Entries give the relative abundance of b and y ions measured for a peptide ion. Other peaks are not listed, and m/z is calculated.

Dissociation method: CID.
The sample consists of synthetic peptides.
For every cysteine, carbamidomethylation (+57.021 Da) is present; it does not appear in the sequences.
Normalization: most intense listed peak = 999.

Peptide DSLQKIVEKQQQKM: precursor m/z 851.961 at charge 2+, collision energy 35
278.1533	50	y2
316.1503	50	b3
406.2119	20	y3
444.2089	120	b4
534.2704	50	y4
572.3038	90	b5
585.3299	10	b10(2+)
630.3607	120	y10(2+)
649.3591	50	b11(2+)
662.3290	150	y5
685.3879	569	b6
694.3900	90	y11(2+)
713.3884	100	b12(2+)
750.9319	80	y12(2+)
777.4359	969	b13(2+)
784.4564	320	b7
790.4240	500	y6
794.4480	999	y13(2+)
913.4989	290	b8
919.4666	460	y7
1018.5350	729	y8
1041.5939	170	b9
1131.6190	559	y9
1169.6525	150	b10
1259.7140	200	y10
1297.7111	180	b11
1387.7726	20	y11
1425.7697	160	b12

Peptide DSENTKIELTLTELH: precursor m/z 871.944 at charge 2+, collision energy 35
269.1608	100	y2
332.1089	20	b3
398.2034	90	y3
413.7371	20	y7(2+)
446.1518	40	b4
459.2142	20	b8(2+)
499.2511	220	y4
515.7562	20	b9(2+)
534.8004	10	y9(2+)
547.1995	210	b5
566.2800	40	b10(2+)
598.8479	70	y10(2+)
612.3351	240	y5
622.8221	40	b11(2+)
649.3718	90	y11(2+)
673.3459	90	b12(2+)
675.2944	100	b6
706.3932	210	y12(2+)
713.3828	420	y6
737.8672	70	b13(2+)
770.9145	300	y13(2+)
788.3785	410	b7
794.4092	140	b14(2+)
814.4305	999	y14(2+)
826.4669	360	y7
917.4211	230	b8
955.5095	589	y8
1030.5051	310	b9
1068.5935	759	y9
1131.5529	160	b10
1196.6885	260	y10
1244.6368	170	b11
1297.7362	90	y11
1345.6846	80	b12
1411.7792	20	y12
1474.7272	180	b13
1587.8112	490	b14

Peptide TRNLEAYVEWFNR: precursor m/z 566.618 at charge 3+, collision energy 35
175.1190	30	y1
289.1619	190	y2
311.6584	90	y4(2+)
343.1850	30	b6(2+)
376.1797	90	y5(2+)
424.7167	280	b7(2+)
425.7140	230	y6(2+)
436.2303	549	y3
474.2509	999	b8(2+)
485.2831	20	b4
507.2456	70	y7(2+)
538.7722	649	b9(2+)
542.7642	40	y8(2+)
614.3256	60	b5
622.3096	729	y4
631.8118	549	b10(2+)
685.3628	110	b6
705.3461	240	b11(2+)
720.8489	20	y11(2+)
751.3522	719	y5
762.3675	170	b12(2+)
848.4261	290	b7
850.4206	170	y6
947.4945	180	b8
1013.4839	20	y7
1076.5371	110	b9

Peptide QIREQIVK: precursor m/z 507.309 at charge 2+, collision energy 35
147.1128	91	y1
246.1812	272	y2
328.1797	45	b5(2+)
359.2653	45	y3
384.7218	182	b6(2+)
398.2510	91	b3
434.2560	136	b7(2+)
443.2794	91	y7(2+)
487.3239	182	y4
527.2936	182	b4
616.3665	45	y5
655.3522	272	b5
768.4363	818	b6
772.4676	91	y6
867.5047	999	b7
885.5516	91	y7

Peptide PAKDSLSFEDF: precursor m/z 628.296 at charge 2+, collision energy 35
281.1132	200	y2
297.1921	10	b3
410.1558	60	y3
488.2427	70	b9(2+)
499.2511	40	b5
544.2507	20	y9(2+)
545.7562	999	b10(2+)
557.2242	100	y4
612.3351	280	b6
644.2562	70	y5
699.3672	160	b7
757.3403	20	y6
846.4356	210	b8
975.4782	350	b9
1090.5051	130	b10

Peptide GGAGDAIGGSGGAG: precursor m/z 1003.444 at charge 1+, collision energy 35
358.1357	47	b5
462.1943	390	y7
542.2569	234	b7
575.2784	359	y8
599.2784	109	b8
646.3155	203	y9
656.2998	78	b9
743.3318	312	b10
761.3424	31	y10
800.3533	203	b11
818.3639	172	y11
857.3748	281	b12
889.4010	109	y12
928.4119	999	b13
946.4225	31	y13